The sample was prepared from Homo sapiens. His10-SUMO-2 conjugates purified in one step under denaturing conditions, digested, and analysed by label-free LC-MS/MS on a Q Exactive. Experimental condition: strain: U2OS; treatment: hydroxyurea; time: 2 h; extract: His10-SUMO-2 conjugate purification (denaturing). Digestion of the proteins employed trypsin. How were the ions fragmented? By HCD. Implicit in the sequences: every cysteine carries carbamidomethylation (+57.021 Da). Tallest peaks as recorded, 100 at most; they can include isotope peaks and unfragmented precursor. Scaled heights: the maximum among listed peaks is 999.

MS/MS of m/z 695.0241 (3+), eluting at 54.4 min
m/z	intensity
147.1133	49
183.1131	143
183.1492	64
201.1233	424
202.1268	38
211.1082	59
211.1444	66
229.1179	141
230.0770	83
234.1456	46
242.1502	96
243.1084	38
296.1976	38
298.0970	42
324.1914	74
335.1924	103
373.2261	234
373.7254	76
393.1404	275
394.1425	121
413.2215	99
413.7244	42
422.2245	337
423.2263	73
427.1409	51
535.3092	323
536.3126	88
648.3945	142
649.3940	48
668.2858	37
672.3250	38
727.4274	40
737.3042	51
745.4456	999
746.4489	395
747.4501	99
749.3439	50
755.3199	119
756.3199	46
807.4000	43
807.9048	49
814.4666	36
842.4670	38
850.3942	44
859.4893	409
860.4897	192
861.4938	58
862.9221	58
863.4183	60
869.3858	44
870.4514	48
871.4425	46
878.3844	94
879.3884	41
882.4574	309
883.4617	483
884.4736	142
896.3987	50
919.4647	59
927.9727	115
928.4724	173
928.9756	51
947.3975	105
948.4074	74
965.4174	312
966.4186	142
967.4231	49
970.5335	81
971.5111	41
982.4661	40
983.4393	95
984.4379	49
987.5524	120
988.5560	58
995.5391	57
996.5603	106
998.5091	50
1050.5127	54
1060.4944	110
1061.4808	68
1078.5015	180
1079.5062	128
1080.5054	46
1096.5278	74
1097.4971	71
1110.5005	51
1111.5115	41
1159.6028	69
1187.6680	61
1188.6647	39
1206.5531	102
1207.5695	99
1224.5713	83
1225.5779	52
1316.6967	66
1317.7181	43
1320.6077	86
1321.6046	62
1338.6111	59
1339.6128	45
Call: EVLQCHESLQNPLLSTSK
Confidence: 0.99
Modified residues: only the fixed ones
Formula: C88H147N25O31S
Monoisotopic mass: 2082.0416 Da
Explained intensity: 70%
Bonds covered: 15 of 17
Peak labels: y1+ +K 147.1133; y2+ +S 234.1456; y3+ +T 335.1924; y4+ +S 422.2245; y5+ +L 535.3092; y6+ +L 648.3945; y7+ +P 745.4456; y7++ 373.2261; y8+ +N 859.4893; y9+ +Q 987.5524; y11+ +SL 1187.6680; y12+ +E 1316.6967; y14++ +CH 807.4000; y15++ +Q 871.4425; y16++ +L 927.9727; b2+ +EV 229.1179; b7+ 896.3987; b8+ +S 983.4393; b9+ +L 1096.5278; b10+ +Q 1224.5713; b11+ +N 1338.6111; y7-H2O+ 727.4274; y8-NH3+ 842.4670; y9-NH3+ 970.5335; y15-NH3++ 862.9221; y16-NH3++ 919.4647; b2-H2O+ 211.1082; b3-H2O+ 324.1914; b6-H2O+ 749.3439; b7-H2O+ 878.3844; b8-H2O+ 965.4174; b9-H2O+ 1078.5015; b10-H2O+ 1206.5531; b11-H2O+ 1320.6077; a2+ 201.1233; int. PL-CO 183.1492; int. PL 211.1444; int. LQ 242.1502; int. QN 243.1084; int. CH 298.0970; int. CHE 427.1409; a2+ isotope 202.1268; y7++ isotope 373.7254; y4+ isotope 423.2263; y5+ isotope 536.3126; y6+ isotope 649.3940; y7+ isotope 746.4489; y7+ 2nd isotope 747.4501; y14++ isotope 807.9048; y8+ isotope 860.4897; y8+ 2nd isotope 861.4938; y15-NH3++ isotope 863.4183; b7-H2O+ isotope 879.3884; y16++ isotope 928.4724; y16++ 2nd isotope 928.9756; b8-H2O+ isotope 966.4186; b8-H2O+ 2nd isotope 967.4231; b8+ isotope 984.4379; y9+ isotope 988.5560; b9-H2O+ isotope 1079.5062; b9-H2O+ 2nd isotope 1080.5054; y11+ isotope 1188.6647; b10+ isotope 1225.5779; b11-H2O+ isotope 1321.6046; b11+ isotope 1339.6128